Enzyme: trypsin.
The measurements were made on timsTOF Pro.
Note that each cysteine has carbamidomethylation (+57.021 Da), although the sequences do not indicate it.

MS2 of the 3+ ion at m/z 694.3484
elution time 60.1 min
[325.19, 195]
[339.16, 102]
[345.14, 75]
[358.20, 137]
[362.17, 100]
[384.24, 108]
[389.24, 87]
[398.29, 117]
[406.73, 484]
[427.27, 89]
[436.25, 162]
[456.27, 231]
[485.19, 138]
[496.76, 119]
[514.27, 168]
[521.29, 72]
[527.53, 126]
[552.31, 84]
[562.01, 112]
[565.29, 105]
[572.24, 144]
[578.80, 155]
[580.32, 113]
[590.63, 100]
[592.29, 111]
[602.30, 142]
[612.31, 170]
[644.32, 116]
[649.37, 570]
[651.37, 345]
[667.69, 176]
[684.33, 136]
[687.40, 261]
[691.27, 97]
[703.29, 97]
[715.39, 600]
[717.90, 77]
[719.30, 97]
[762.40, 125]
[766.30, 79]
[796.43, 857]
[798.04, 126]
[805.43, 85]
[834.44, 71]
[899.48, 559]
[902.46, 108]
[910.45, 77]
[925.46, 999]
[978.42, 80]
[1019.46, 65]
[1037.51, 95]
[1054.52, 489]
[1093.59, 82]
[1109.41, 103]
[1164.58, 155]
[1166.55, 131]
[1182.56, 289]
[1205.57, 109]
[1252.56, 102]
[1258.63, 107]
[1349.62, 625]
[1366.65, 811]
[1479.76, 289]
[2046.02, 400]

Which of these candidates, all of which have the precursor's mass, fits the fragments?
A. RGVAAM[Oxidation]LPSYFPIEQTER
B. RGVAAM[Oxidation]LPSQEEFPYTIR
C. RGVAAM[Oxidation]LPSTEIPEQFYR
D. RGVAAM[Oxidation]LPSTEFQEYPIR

B.

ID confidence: 99%
Identified fragments: y7 at 925.46; y6 at 796.43; y11 at 1366.65; y11-NH3 at 1349.62; b7 at 715.39; y5 at 649.37; b9 at 899.48; y8 at 1054.52; b8 2+ at 406.73; y12 at 1479.76; y9 at 1182.56; a7 at 687.40; y5 2+ at 325.19; b10 2+ at 514.27; b11 2+ at 578.80; y9-H2O at 1164.58; b6 at 602.30; b7 2+ at 358.20; b4 at 384.24; y10-NH3 at 1252.56; PYT internal at 362.17; y8-NH3 at 1037.51; y3 at 389.24; y4 at 552.31; SQE internal at 345.14